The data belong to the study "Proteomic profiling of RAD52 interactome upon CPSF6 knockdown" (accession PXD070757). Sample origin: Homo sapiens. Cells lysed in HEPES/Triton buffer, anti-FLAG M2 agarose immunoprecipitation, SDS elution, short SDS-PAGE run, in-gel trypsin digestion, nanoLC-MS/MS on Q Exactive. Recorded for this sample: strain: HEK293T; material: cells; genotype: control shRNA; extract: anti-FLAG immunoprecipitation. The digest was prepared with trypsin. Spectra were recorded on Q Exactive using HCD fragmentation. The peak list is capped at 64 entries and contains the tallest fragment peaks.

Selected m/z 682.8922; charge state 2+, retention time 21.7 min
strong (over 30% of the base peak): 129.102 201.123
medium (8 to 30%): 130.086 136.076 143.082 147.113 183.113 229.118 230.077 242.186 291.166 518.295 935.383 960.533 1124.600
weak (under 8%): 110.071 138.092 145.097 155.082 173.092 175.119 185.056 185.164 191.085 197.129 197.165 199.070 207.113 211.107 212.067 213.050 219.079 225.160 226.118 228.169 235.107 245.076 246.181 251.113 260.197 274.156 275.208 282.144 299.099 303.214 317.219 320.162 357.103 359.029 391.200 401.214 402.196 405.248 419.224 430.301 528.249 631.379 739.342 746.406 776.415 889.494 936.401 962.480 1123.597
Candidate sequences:
* LKYALTGDEVKK [0.99]
Mods: none
Molecular formula: C62H105N15O19
Theoretical neutral mass: 1363.7711 Da
Cleavages seen: 6 of 11
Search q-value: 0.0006
Order not shown by the fragments: L1-K2, T6-V10
Labelled peaks:
y1-H2O+ 129.10
y1-NH3+ 130.09
Imm-Y 136.08
y1+ 147.11
b2-NH3+ 225.16
b2+ 242.19
y2+ 275.21
b3+ 405.25
y7+ 776.42
y8+ 889.49
y9+ 960.53
y10+ 1123.60
y10+ M+1 1124.60